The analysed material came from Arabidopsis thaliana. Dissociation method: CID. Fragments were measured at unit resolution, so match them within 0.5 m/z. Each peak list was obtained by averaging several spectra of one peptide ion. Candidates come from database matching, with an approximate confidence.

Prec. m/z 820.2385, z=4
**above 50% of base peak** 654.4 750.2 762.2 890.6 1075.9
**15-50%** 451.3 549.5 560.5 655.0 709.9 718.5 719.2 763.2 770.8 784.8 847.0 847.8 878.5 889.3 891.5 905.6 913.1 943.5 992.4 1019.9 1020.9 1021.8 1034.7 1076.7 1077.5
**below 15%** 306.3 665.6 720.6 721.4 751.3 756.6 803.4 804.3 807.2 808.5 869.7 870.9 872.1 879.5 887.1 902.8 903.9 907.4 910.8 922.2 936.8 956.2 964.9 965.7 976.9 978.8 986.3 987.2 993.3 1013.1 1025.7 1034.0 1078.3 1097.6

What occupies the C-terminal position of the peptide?
Residue: lysine (K).

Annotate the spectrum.
y1 (451.3); y3 (665.6); y4 (1097.6); y4^2+ (549.5); y6^2+ (654.4); y8^2+ (762.2); y10^2+ (847.0); y11^2+ (890.6); y12^2+ (956.2); y13^2+ (1013.1); b3 (560.5); b5 (756.6); b8 (1025.7); b12^2+ (750.2); b15^2+ (878.5); b16^2+ (922.2); b17^2+ (986.3); b18^2+ (1034.7); b6 or b15-18^2+ (869.7)

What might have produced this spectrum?
(itraq8)-VGVPVLGVVENMSGLSQPLK(itraq8)DVK(itraq8) - 99%

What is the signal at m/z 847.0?
m/z 847.0 is identified as y10^2+, representing the last 10 residues (GLSQPLKDVK), charge 2+.

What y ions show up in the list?
y1, y3, y4, y6, y8, y10, y11, y12 and y13.

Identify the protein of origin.
Cytosolic Fe-S cluster assembly factor NBP35 (NBP35, Q8H1Q2), residues 223 to 245.